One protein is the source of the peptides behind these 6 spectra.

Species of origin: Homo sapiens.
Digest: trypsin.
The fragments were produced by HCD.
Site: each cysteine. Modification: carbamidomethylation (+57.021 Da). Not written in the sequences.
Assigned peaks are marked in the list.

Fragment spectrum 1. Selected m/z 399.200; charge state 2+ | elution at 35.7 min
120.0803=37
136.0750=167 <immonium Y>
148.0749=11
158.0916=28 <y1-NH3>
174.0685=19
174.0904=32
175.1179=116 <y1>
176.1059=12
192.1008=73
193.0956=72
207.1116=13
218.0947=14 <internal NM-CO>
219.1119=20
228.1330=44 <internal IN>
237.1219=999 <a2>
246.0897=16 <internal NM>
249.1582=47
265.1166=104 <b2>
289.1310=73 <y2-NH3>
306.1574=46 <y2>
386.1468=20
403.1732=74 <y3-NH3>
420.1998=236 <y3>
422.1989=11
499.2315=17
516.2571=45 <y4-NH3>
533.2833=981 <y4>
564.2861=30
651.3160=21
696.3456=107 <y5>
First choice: TYINMR
Estimated probability: 99%
Runners-up: none found

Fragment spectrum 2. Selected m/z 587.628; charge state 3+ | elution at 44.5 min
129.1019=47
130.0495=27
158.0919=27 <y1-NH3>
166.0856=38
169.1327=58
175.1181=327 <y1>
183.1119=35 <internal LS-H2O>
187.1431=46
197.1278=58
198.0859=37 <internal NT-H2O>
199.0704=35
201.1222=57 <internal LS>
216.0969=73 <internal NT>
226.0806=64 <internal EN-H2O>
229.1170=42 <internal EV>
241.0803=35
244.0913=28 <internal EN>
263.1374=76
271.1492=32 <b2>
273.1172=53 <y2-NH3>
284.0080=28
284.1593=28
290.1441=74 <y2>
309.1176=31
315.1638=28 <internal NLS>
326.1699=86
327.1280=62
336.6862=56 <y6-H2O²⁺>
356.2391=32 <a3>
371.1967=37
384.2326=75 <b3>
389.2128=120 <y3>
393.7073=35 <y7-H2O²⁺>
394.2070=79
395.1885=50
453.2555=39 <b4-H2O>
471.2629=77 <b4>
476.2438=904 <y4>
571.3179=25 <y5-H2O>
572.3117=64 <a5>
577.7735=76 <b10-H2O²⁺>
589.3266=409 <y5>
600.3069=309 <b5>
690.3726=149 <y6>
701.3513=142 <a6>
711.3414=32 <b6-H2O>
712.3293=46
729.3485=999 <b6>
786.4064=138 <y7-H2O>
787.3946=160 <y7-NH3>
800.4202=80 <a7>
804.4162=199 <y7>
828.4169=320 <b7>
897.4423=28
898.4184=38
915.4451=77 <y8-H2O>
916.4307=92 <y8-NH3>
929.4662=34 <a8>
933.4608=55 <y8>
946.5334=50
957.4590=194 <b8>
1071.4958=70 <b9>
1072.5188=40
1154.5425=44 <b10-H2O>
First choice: RNLSEEVENTISVDR
Estimated probability: 99%
Runners-up: none found

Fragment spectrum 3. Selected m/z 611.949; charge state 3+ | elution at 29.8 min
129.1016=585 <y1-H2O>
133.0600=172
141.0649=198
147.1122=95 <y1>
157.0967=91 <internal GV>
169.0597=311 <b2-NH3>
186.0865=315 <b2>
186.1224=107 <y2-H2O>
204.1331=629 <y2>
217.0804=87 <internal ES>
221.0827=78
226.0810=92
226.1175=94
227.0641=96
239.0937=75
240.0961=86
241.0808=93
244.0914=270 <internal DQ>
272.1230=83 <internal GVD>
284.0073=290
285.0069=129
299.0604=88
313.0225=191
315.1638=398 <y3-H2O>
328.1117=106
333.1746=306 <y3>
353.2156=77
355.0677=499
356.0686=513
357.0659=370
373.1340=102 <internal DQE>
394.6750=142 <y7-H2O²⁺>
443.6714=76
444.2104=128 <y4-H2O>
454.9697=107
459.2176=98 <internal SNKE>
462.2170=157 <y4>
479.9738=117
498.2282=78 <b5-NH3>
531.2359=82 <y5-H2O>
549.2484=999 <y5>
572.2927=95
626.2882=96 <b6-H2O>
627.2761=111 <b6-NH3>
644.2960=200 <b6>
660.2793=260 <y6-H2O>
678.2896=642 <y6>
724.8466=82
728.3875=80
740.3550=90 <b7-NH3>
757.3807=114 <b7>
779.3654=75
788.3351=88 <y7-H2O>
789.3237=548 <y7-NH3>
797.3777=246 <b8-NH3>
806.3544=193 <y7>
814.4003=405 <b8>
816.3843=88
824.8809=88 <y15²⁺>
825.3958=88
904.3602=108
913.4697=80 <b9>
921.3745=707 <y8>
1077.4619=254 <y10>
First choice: ANSNKELGVDQESEEGK
Estimated probability: 99%
Runners-up: none found

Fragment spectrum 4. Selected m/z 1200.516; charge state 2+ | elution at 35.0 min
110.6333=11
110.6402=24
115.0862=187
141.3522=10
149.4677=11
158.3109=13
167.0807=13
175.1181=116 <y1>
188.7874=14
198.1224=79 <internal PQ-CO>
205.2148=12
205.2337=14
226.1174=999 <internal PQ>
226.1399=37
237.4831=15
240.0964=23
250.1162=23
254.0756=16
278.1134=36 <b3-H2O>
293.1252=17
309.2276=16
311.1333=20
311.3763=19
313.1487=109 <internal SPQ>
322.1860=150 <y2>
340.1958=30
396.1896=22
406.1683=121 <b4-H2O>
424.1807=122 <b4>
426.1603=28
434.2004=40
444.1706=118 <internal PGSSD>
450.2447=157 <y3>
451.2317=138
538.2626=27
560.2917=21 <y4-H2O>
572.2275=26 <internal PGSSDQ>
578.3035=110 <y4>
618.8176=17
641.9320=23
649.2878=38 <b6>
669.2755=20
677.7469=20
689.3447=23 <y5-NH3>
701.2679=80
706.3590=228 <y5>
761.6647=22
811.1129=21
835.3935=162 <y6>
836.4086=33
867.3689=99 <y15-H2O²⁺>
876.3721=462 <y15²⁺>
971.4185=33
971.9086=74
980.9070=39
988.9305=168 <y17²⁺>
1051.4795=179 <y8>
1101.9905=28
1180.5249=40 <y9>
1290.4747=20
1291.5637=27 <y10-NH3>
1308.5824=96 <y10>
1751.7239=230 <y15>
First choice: (pyro)-QSPQPQPGSSDQESEEQQQFR
Estimated probability: 99%
Runners-up: none found

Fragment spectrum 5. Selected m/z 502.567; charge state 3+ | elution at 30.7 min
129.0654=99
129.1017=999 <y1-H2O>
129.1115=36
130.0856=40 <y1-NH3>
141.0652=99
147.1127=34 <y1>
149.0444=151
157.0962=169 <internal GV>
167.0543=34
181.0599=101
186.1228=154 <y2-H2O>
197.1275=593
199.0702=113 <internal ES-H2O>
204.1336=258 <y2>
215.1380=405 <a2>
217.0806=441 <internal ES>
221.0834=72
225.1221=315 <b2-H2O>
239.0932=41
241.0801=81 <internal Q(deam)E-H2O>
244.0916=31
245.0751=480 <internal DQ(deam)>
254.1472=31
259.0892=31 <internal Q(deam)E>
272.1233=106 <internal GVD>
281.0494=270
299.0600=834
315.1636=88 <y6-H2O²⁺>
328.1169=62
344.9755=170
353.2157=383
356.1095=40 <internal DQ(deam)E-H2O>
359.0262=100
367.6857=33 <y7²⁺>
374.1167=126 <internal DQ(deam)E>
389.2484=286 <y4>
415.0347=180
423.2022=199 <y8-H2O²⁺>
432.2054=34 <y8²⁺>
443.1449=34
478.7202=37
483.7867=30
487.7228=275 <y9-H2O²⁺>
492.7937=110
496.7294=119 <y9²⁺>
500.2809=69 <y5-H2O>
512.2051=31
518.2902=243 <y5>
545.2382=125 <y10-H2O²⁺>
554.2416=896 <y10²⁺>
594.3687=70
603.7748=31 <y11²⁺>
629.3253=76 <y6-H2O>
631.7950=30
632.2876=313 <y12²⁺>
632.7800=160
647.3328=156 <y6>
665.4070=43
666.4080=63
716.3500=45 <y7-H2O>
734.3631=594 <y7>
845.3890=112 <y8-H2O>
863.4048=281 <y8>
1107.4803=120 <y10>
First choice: ELGVDQ(deam)ESEEGKGK
Estimated probability: 99%
Runners-up: none found

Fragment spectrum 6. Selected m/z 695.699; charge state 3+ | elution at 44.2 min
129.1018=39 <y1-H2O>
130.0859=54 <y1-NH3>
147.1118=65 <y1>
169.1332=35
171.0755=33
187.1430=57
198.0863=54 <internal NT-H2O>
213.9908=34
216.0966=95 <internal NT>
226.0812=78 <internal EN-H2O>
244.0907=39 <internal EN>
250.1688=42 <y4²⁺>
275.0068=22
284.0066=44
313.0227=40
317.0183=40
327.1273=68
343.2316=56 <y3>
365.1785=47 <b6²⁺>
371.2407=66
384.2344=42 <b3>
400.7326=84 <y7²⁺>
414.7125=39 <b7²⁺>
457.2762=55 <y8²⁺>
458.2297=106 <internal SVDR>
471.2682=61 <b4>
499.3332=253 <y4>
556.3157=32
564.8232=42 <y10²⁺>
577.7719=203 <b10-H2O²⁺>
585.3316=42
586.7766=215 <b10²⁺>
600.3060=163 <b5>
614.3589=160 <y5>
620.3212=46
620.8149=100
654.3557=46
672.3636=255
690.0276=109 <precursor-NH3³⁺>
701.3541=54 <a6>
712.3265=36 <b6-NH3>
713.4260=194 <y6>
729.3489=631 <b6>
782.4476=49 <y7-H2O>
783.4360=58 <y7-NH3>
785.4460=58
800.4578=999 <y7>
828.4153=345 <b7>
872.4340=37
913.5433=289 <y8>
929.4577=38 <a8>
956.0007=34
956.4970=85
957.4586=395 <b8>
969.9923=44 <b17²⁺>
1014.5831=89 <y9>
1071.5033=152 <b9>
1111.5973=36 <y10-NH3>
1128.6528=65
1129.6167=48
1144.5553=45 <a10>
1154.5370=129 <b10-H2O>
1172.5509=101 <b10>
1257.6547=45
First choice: RNLSEEVENTISVDRPVK
Estimated probability: 99%
Runners-up: none found

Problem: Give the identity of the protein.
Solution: Calpain-3 (CAPN3, P20807).

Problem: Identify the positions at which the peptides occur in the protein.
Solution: TYINMR (536-541), RNLSEEVENTISVDR (578-592), RNLSEEVENTISVDRPVK (578-595), ANSNKELGVDQESEEGK (609-625), ELGVDQESEEGKGK (614-627), QSPQPQPGSSDQESEEQQQFR (635-655).

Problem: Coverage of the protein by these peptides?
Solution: 8%, that is 64 of 821 residues.